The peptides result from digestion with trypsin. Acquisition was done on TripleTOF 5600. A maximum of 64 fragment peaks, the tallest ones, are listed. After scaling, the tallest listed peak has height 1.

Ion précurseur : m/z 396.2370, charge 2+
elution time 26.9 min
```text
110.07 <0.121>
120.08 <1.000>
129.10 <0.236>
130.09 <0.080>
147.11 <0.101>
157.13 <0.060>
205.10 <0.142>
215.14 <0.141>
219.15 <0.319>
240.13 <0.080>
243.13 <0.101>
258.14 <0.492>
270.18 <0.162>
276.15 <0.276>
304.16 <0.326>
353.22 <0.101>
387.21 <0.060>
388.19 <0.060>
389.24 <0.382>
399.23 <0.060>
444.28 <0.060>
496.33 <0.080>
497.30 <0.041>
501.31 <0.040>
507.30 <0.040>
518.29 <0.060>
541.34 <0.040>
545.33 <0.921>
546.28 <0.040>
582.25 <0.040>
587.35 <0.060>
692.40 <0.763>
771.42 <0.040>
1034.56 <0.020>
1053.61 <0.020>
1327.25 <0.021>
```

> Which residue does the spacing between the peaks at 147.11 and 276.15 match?
A gap of 129.04 fits glutamate (E), residue mass 129.04.

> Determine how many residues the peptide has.
It contains 7 residues.

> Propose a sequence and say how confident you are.
VFGVLEK
Match probability: 99%

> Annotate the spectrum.
immonium F (120.08); y(1)-H2O+ (129.10); y(1)-NH3+ (130.09); y(1)+ (147.11); internal-LE-CO (215.14); a(2)+ (219.15); internal-LE (243.13); y(2)-H2O+ (258.14); y(2)+ (276.15); b(3)+ (304.16); y(3)+ (389.24); y(5)+ (545.33); y(6)+ (692.40)

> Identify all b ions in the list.
b3.

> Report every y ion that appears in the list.
y1, y2, y3, y5 and y6.

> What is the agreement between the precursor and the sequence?
The computed m/z is 396.2367; the error is therefore +0.7 ppm.

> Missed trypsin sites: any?
None.